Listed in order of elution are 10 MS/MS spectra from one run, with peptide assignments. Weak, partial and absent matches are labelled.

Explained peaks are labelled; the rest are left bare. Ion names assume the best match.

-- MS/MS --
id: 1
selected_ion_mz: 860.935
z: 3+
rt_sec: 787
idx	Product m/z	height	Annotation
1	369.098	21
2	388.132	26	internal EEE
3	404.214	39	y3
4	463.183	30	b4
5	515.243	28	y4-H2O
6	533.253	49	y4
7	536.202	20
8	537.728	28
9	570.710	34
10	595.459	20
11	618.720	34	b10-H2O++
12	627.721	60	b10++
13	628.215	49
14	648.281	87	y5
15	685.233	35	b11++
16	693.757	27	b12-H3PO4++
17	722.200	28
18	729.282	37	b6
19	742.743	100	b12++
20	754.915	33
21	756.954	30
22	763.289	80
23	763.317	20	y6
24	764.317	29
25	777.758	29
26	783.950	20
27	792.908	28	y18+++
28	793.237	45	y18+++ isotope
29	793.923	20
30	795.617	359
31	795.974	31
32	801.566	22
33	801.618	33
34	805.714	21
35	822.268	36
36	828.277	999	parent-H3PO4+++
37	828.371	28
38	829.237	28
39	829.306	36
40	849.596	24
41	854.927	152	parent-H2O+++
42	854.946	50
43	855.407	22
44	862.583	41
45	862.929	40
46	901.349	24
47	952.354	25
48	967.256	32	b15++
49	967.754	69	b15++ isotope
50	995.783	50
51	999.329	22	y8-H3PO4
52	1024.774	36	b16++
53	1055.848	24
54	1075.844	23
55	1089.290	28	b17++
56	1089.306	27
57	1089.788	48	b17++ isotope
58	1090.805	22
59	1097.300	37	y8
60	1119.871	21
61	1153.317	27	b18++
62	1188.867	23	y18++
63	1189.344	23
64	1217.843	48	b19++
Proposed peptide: GFEEEHKDS(ph)DDDS(ph)S(ph)DDEQEK
Match probability: 0.95
Molecular formula: C92H136N25O56P3; Intensity explained: 60%; Backbone bonds with an ion: 12 of 19; Taxon: Homo sapiens

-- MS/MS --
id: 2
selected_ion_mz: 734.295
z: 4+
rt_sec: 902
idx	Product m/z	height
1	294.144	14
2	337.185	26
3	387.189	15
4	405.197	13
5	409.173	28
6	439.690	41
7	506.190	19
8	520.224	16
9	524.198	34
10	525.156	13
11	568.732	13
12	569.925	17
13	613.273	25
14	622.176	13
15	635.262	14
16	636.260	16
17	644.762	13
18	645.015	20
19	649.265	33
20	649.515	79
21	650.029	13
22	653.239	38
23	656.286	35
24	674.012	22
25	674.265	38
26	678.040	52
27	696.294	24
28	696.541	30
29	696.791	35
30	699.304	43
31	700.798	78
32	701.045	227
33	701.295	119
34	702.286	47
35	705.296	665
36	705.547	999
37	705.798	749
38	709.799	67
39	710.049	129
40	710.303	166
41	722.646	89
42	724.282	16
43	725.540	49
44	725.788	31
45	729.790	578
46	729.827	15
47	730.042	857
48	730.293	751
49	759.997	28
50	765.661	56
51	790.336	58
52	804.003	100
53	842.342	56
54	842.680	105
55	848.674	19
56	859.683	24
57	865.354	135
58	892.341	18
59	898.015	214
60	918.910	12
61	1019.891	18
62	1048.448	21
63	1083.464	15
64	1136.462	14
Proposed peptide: no reliable match

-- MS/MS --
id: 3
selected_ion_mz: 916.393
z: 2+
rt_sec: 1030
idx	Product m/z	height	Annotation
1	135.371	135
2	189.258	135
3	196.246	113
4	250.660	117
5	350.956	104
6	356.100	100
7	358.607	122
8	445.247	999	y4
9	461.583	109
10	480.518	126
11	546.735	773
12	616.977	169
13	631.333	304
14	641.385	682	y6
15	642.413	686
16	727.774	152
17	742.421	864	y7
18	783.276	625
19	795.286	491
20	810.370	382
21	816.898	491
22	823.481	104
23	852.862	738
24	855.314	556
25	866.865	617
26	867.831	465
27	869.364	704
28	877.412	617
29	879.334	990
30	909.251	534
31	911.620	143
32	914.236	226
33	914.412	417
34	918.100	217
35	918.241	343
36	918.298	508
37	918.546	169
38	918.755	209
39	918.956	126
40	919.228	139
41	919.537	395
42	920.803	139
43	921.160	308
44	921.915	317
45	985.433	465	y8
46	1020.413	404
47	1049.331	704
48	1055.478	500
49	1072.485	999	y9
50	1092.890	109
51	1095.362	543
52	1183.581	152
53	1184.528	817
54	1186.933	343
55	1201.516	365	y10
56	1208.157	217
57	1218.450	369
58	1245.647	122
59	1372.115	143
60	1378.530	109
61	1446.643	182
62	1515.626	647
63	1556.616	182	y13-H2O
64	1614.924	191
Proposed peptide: KEEEDESY(ph)TPVQAAR
Match probability: 0.75

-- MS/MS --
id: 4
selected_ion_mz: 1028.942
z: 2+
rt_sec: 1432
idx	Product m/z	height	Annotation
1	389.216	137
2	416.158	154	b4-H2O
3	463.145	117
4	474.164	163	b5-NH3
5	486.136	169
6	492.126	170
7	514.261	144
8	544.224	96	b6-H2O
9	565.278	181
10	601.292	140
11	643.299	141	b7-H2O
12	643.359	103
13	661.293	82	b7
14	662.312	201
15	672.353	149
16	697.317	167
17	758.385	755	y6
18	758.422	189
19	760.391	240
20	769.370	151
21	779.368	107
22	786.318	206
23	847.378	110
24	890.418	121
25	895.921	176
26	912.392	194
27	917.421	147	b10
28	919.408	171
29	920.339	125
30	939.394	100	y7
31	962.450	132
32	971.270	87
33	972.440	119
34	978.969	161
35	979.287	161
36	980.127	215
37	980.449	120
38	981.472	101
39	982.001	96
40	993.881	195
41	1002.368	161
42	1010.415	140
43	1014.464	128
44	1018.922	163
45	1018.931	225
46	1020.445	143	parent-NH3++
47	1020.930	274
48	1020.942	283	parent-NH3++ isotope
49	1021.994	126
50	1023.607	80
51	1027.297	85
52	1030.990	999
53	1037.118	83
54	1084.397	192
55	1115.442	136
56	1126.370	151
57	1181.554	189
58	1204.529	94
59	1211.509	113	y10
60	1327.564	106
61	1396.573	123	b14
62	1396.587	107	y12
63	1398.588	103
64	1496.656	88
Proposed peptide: SMSQGAVANANST(ph)PPPYER
Match probability: 0.80
Competing matches: SMSQGAVANANS(ph)TPPPYER (prob. 0.05)
The site of the modification is ambiguous.
Taxon: Homo sapiens

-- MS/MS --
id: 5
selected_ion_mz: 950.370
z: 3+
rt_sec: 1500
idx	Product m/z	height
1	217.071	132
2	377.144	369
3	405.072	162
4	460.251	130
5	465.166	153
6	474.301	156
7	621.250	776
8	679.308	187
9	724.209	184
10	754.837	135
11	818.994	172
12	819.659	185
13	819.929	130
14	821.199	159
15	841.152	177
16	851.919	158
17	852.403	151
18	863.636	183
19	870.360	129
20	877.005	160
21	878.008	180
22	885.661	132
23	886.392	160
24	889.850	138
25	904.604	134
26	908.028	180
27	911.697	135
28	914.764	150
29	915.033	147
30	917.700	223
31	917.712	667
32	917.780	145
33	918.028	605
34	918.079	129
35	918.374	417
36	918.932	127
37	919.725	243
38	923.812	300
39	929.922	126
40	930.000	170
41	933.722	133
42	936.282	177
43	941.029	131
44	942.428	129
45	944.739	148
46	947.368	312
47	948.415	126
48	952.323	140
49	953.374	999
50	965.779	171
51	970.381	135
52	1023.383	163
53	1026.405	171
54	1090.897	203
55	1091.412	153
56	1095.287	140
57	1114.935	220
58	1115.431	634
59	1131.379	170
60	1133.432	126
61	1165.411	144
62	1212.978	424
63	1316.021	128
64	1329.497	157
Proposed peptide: not identified

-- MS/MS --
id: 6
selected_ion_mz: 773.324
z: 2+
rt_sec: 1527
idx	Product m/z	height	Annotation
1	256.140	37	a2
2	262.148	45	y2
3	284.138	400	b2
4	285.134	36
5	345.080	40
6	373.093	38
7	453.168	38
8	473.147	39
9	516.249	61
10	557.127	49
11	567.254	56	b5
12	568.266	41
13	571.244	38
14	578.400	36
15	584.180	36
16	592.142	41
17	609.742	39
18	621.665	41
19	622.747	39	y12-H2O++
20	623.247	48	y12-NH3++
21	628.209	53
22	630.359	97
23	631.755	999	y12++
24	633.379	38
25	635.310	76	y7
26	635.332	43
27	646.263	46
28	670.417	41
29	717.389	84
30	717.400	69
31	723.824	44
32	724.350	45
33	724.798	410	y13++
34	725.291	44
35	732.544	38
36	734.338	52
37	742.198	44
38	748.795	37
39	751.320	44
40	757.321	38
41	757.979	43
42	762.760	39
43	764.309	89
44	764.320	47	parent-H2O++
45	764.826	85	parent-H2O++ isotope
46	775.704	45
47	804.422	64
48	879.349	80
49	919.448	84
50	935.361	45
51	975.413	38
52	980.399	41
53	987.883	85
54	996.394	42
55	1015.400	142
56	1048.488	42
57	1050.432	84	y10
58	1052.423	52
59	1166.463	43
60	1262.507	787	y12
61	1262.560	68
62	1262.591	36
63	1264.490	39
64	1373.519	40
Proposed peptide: PWPDATY(ph)GTGSASR
Match probability: 0.40

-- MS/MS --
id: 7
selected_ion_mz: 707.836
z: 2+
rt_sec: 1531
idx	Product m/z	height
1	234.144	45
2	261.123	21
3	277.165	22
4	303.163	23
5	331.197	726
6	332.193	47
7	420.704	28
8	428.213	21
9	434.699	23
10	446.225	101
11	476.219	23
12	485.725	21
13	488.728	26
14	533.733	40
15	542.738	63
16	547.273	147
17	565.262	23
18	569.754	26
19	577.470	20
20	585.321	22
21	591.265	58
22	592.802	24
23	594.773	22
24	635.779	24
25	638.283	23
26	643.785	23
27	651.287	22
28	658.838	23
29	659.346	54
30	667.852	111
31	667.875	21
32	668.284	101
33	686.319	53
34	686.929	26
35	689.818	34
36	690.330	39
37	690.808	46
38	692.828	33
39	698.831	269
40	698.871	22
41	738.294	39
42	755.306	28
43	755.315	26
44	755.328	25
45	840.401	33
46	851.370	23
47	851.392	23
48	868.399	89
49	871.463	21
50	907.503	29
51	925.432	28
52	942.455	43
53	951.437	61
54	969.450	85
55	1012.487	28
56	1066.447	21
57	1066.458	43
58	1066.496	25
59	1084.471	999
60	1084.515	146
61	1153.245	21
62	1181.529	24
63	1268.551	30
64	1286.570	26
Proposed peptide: no peptide assigned

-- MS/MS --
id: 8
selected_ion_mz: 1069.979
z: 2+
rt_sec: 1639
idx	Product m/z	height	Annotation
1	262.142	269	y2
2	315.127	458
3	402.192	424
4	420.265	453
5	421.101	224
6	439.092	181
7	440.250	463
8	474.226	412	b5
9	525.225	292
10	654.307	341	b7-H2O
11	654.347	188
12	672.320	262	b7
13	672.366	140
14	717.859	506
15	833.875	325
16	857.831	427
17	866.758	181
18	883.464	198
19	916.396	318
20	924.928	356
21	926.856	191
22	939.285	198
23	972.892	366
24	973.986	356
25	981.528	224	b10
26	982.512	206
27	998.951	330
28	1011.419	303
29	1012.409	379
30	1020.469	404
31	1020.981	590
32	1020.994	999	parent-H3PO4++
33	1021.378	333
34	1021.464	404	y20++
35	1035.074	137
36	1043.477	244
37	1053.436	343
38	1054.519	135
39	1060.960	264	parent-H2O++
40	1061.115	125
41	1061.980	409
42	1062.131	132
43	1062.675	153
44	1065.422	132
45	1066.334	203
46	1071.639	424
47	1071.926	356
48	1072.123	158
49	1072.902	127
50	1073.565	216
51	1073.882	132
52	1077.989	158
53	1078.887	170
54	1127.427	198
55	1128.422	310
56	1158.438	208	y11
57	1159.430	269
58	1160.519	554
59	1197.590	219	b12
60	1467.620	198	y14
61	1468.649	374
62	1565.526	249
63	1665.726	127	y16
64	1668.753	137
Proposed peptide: PSSTTPTPLVSETGGNSPS(ph)DK
Match probability: 0.30
Competing matches: PSSTTPTPLVSETGGNS(ph)PSDK (prob. 0.10)
The site of the modification is ambiguous.

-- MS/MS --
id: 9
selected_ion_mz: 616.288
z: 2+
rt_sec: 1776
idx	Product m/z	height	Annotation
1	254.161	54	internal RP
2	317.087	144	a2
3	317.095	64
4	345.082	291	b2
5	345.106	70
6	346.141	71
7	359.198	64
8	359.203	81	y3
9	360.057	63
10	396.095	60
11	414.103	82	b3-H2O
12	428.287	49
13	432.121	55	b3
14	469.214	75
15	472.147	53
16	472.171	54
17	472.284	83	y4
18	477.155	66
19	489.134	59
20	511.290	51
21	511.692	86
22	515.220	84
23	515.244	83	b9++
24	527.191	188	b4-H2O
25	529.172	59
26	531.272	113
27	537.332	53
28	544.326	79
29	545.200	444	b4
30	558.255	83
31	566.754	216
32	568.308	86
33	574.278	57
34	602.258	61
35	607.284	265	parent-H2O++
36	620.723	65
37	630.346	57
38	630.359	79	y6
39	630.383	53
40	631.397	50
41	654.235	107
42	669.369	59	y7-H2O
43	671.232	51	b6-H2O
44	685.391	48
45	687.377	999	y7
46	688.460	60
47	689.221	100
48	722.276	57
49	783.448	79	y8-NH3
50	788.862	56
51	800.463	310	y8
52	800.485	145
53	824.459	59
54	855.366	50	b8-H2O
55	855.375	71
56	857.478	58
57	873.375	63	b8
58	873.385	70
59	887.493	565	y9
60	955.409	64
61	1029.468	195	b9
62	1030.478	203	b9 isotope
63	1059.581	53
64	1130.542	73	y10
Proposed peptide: TY(ph)SLGSALRPS
Match probability: 0.99
Molecular formula: C50H83N14O20P; Intensity explained: 60%; Backbone bonds with an ion: 8 of 10; Taxon: Homo sapiens; Cleavage: one end was not made by the enzyme

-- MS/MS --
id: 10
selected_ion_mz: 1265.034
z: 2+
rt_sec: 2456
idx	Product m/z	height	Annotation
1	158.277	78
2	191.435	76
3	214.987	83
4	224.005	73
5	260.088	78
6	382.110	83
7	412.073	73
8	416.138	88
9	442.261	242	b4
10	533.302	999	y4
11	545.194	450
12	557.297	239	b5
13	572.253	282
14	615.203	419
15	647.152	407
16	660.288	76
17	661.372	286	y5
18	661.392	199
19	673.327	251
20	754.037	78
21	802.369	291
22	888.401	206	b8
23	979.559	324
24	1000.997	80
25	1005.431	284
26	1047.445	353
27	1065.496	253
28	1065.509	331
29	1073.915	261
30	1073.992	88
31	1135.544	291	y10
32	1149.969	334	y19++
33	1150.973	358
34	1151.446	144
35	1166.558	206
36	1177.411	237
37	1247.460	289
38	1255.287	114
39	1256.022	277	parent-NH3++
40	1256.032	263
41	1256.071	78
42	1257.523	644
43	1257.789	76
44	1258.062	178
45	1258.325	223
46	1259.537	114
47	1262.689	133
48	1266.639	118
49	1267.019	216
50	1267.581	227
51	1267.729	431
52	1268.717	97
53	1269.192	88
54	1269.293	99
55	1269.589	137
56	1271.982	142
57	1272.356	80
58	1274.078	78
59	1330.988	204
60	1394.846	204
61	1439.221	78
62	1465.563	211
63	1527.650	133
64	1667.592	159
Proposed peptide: TQVIDDESDY(ph)FASDSNQWLSK selected as M+1
Match probability: 0.35

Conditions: The biological material was derived from Homo sapiens. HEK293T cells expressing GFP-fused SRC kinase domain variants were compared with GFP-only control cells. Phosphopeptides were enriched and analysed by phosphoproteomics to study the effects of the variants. Sample conditions: strain: HEK293T; material: cell lysate; extract: TiO2 phosphopeptide enrichment. Digested with trypsin.